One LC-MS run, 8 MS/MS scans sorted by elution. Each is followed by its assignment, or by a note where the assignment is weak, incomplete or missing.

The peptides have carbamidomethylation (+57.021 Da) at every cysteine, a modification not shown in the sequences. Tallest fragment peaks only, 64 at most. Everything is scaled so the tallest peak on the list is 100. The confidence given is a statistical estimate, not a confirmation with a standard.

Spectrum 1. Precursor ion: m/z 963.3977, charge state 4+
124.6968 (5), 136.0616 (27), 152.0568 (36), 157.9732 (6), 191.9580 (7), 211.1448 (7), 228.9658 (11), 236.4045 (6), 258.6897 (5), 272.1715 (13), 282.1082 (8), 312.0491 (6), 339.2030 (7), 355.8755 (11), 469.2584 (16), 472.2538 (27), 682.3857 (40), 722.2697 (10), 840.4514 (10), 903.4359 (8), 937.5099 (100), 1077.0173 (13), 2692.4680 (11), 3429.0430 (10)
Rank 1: GDNPNS[Phospho]HPEPAPSCEREPSGDENCAEPSAPLPAER 0.30 / GDNPNSHPEPAPS[Phospho]CEREPSGDENCAEPSAPLPAER 0.15 / GDNPNSHPEPAPSCEREPS[Phospho]GDENCAEPSAPLPAER 0.15
The doubt is over which residue is modified.
Fragment ions, taking the likeliest candidate: y9 937.51; y6 682.39; y4 472.25; y9++ 469.26; y8 840.45; internal-PL 211.14

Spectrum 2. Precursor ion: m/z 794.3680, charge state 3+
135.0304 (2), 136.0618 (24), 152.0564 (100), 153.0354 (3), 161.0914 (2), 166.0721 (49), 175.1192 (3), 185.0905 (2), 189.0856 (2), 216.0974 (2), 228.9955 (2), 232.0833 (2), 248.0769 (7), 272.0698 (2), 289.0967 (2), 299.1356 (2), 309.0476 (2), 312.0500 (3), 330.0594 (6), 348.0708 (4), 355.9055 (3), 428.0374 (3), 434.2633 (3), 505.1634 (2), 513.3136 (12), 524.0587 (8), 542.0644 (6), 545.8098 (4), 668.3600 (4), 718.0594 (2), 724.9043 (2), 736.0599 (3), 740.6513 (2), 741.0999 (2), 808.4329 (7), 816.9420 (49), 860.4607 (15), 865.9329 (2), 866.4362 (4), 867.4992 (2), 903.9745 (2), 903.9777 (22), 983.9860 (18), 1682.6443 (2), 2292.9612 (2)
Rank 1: TSQCSSPSLSASPGS[Phospho]PTRPQIR 0.95
Mass error: -0.9 ppm | Backbone bonds with an ion: 5 of 21 | Protein's organism: Homo sapiens
Fragment ions: y16-H3PO4++ 816.94; y18-H3PO4++ 903.98; y19-H3PO4++ 983.99; y17-H3PO4++ 860.46; y4 513.31; y13-H3PO4++ 668.36; y10-H3PO4++ 545.81; y16++ M+1 866.44; y1 175.12; y7++ 434.26; b3-H2O 299.14; a2 161.09; y7 867.50; y16++ 865.93; y14-H3PO4++ 724.90; b2 189.09

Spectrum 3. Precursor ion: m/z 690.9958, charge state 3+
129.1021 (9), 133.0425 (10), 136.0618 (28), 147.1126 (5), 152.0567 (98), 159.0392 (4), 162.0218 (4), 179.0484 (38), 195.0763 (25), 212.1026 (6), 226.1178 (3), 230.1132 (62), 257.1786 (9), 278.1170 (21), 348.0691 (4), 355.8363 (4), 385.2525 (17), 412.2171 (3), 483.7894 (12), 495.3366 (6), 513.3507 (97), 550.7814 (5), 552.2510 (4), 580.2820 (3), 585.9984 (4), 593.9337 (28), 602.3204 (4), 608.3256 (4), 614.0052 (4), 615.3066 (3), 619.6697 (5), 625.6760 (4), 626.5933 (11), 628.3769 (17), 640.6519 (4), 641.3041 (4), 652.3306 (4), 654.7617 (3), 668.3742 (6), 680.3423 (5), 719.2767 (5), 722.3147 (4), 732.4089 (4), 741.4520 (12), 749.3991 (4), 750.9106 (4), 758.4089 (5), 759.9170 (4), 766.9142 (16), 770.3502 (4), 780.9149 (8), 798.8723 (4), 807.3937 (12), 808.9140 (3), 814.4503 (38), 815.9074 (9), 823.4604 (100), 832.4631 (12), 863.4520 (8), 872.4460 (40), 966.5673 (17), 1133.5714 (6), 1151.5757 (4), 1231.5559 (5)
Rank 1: TQLS[Phospho]QGRSS[Phospho]PQLDPLRK 0.90 / TQLS[Phospho]QGRS[Phospho]SPQLDPLRK 0.05
The doubt is over which residue is modified.
Mass error: -0.2 ppm | Backbone bonds with an ion: 6 of 16 | Protein's organism: Homo sapiens
Fragment ions, taking the likeliest candidate: y4 513.35; b2 230.11; y15-H3PO4++ 872.45; y5 628.38; y8 966.57; y8++ 483.79; y14-H3PO4++ 815.91; y1-H2O 129.10; y4++ 257.18; y9 1133.57; y4-H2O 495.34; y12-H3PO4++ 668.37; b2-H2O 212.10; y1 147.11; y11-NH3++ 680.34; y13-H3PO4++ 732.41; b4-H3PO4 412.22

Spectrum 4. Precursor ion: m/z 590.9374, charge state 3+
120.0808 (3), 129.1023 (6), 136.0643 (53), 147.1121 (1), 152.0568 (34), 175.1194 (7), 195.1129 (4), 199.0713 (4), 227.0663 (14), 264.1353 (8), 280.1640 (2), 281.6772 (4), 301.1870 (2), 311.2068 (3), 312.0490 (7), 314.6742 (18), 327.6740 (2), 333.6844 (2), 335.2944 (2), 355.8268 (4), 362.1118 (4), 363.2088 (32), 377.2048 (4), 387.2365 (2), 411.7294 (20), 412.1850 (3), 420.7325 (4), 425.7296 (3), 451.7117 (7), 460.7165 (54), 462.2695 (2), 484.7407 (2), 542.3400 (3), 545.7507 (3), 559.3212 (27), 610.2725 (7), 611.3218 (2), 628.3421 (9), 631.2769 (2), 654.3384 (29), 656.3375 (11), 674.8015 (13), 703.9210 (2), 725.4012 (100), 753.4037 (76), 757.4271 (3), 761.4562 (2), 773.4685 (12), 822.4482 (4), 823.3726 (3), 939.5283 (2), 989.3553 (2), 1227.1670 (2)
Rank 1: YPRPAS[Phospho]VPPS[Phospho]PSLSR 0.99
Mass error: +0.0 ppm | Backbone bonds with an ion: 5 of 14 | Protein's organism: Homo sapiens
Fragment ions: y7-H3PO4 725.40; b7-H3PO4 753.40; y8++ 460.72; b6-H3PO4 654.34; y5 559.32; y8-H3PO4++ 411.73; y6-H3PO4++ 314.67; y6-H3PO4 628.34; y1 175.12; y8-H2O++ 451.71; b7-H3PO4++ 377.20; internal-PPS[Phospho] 362.11; internal-PP 195.11; y8-H3PO4 822.45; b8-H3PO4++ 425.73; y7 823.37; y4 462.27; y5++ 280.16; b6-H3PO4++ 327.67

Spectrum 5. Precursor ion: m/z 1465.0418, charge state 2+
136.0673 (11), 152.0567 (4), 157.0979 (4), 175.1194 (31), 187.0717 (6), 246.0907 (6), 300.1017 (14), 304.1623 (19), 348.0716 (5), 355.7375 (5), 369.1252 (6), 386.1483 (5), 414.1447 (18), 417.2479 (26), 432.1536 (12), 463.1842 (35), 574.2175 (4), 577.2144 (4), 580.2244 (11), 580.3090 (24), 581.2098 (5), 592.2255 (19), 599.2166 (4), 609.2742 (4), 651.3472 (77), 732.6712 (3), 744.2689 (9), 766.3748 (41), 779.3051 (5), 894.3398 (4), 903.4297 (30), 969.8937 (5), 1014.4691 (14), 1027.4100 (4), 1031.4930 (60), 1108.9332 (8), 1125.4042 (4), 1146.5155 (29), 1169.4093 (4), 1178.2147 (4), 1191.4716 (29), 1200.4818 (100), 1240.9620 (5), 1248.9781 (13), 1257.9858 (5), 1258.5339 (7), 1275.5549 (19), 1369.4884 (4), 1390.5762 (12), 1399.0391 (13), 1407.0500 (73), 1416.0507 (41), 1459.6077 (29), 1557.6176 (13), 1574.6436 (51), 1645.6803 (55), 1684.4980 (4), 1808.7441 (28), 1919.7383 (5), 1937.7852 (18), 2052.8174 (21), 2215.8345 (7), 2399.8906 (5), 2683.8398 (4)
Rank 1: EGMNPSYDEYADS[Phospho]DEDQHDAYLER 0.99
Mass error: -0.5 ppm | Backbone bonds with an ion: 15 of 23 | Protein's organism: Homo sapiens
Fragment ions: y20-H3PO4++ 1200.48; y5 651.35; y8 1031.49; y14-H3PO4 1645.68; y13-H3PO4 1574.64; y6 766.37; parent-H3PO4++ 1416.05; internal-PSYD 463.18; y1 175.12; y7 903.43; y12-H3PO4 1459.61; y9 1146.52; y15-H3PO4 1808.74; y3 417.25; y4 580.31; y17-H3PO4 2052.82; y10 1275.55; internal-PSYDE 592.23; y2 304.16; b4-H2O 414.14; y16-H3PO4 1937.79; b3-H2O 300.10; y8-NH3 1014.47; b4 432.15; y11 1390.58; y10-NH3 1258.53; b2 187.07; internal-MN 246.09; y20-NH3++ 1240.96; b7 779.31; b6-NH3 599.22; b23-NH3++ 1369.49; b10-NH3 1169.41; b8 894.34

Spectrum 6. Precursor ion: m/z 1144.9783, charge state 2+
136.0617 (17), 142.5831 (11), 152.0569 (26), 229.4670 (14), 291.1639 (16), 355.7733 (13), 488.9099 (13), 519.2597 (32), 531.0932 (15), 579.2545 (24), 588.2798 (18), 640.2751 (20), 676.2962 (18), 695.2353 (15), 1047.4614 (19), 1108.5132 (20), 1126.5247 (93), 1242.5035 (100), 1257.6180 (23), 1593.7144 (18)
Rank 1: AASS[Phospho]PSNPAALPVASDSS[Phospho]PMGSK 0.55 / AASSPS[Phospho]NPAALPVASDSS[Phospho]PMGSK 0.15 / AAS[Phospho]SPSNPAALPVASDSS[Phospho]PMGSK 0.10
The doubt is over which residue is modified.
Fragment ions, taking the likeliest candidate: y12 1242.50; y5 519.26; y13-H3PO4 1257.62; b11 1047.46; y6-H3PO4 588.28; y3 291.16; b7 695.24

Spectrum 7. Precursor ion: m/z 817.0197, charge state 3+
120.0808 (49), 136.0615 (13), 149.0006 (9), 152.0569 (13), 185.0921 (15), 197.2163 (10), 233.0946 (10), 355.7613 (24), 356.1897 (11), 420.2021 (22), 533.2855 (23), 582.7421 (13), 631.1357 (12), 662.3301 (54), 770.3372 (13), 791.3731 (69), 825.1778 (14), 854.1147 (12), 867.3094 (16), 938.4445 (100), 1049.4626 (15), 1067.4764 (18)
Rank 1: EMDTART[Phospho]PLSEAEFEEIMNR 0.50 / EMDT[Phospho]ARTPLSEAEFEEIMNR 0.20 / EMDTARTPLS[Phospho]EAEFEEIMNR 0.15
The doubt is over which residue is modified.
Protein's organism: Homo sapiens
Fragment ions, taking the likeliest candidate: y7 938.44; y6 791.37; y5 662.33; F immonium 120.08; y4 533.29; y3 420.20; y8 1067.48; b7-H2O 867.31; y8-H2O 1049.46; b10-H2O++ 582.74; a2 233.09

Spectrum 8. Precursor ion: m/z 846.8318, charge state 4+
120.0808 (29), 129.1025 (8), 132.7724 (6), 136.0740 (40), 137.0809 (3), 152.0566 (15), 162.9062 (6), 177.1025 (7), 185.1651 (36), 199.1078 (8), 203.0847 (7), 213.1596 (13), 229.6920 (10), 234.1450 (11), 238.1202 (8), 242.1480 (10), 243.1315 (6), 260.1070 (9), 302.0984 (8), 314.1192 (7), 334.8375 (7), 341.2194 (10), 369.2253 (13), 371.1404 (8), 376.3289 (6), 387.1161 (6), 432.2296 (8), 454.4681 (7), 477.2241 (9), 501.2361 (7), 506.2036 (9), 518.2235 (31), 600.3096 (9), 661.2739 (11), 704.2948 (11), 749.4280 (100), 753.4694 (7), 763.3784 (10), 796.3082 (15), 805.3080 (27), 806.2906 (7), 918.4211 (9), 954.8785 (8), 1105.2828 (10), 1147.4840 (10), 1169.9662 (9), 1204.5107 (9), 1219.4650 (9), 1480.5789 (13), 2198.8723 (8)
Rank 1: VLQAMGYPTGFDADIECMS[Phospho]SDEKS[Phospho]DNESK 0.30 / VLQAMGYPT[Phospho]GFDADIECMSSDEKS[Phospho]DNESK 0.25 / VLQAMGYPTGFDADIECMSS[Phospho]DEKS[Phospho]DNESK 0.25
The doubt is over which residue is modified.
Fragment ions, taking the likeliest candidate: Y immonium 136.07; a2 185.17; internal-PTGFD 518.22; F immonium 120.08; b2 213.16; y2 234.15; y6-H3PO4 661.27; b3 341.22; b7 763.38; internal-AMG 260.11; y8-H3PO4 918.42; y4 477.22; b6 600.31; y1-H2O 129.10; internal-DAD 302.10

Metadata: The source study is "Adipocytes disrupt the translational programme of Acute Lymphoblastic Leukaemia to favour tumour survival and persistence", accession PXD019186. The sample under study is from Homo sapiens. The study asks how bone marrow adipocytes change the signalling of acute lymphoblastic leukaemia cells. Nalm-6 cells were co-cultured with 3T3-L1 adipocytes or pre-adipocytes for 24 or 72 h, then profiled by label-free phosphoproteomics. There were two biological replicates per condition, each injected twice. Experimental condition: strain: Nalm-6; material: leukaemia cells isolated from co-culture; health: acute lymphoblastic leukaemia; medium: RPMI 1640 with 10% FBS; extract: phosphopeptides (TiO2 enrichment). Proteins were digested with trypsin. Spectra from Q Exactive.